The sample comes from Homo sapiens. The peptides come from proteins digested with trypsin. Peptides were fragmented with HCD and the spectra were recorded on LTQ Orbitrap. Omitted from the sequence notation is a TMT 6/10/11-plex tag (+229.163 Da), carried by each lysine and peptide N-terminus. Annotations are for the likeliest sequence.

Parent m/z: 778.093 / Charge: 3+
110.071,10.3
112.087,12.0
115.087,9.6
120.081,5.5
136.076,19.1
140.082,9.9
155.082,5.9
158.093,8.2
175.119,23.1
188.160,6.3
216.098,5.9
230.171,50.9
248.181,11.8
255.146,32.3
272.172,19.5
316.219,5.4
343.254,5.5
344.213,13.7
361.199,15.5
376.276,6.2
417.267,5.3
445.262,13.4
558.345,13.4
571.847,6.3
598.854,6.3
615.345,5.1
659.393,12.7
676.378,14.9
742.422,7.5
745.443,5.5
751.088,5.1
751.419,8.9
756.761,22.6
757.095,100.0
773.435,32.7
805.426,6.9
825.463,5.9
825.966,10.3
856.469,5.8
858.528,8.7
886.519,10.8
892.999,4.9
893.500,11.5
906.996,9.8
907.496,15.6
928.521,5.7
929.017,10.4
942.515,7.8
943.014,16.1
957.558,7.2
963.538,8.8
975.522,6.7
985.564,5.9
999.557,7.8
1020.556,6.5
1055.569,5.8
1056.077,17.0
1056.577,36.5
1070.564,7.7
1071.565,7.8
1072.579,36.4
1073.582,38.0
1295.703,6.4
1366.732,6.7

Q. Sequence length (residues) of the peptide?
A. Its length is 19 residues.

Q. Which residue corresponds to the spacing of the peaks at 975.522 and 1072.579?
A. They sit 97.057 apart, and that matches proline (P) (residue mass 97.053).

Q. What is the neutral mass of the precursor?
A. The calculation (m/z − 1.00728) × 3 returns 2331.257 Da.

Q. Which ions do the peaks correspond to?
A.
230.17: whole tag
1073.58: y10+i
1072.58: y10
773.44: b5
255.15: y2-17
175.12: y1
756.76: precursor-64^3
272.17: y2
136.08: imm(Y)
676.38: y6
344.21: b1
445.26: b2
558.35: b3
659.39: b4
112.09: imm(R-17)
886.52: b6
858.53: a6
158.09: y1-17
957.56: b7
805.43: y7
975.52: y9
745.44: a5
316.22: a1
417.27: a2

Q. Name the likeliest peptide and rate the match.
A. NTLTNIAM[Oxidation]RPGLEGYALPR
P(correct): 99%